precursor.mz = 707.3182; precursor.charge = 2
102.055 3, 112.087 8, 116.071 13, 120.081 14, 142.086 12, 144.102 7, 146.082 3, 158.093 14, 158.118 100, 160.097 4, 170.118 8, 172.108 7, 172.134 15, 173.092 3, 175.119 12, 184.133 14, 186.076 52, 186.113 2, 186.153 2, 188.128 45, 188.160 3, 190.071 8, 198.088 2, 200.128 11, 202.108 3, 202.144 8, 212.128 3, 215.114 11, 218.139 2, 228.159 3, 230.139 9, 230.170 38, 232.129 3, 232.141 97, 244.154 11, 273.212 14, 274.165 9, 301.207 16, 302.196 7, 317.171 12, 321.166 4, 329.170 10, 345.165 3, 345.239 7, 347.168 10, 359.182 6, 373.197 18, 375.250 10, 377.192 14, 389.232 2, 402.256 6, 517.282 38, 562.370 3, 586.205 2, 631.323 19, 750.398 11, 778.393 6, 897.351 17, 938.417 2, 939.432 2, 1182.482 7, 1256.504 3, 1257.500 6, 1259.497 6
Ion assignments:
mz,ion
175.12,y1 +R
232.14,y2 +G
347.17,y3 +D
897.35,y7
301.21,b1 +(tmt)-A
402.26,b2 +T
517.28,b3 +D
631.32,b4 +N
778.39,b5 +F
938.42,b6 +C(cam)
158.09,y1-NH3
215.11,y2-NH3
273.21,a1
750.40,a5
102.06,immonium E
112.09,immonium R-NH3
120.08,immonium F
230.17,cleaved tag
ID: (tmt)-ATDNFC(cam)EDGR
Match probability: 99%
Alternatives: none
Precursor mass error: +1.8 ppm; Share of listed intensity explained: 41%; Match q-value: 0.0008

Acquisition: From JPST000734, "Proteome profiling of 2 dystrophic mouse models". The sample material stems from Mus musculus. The protease here was trypsin. Fragmentation was carried out by HCD, with Q Exactive as the instrument.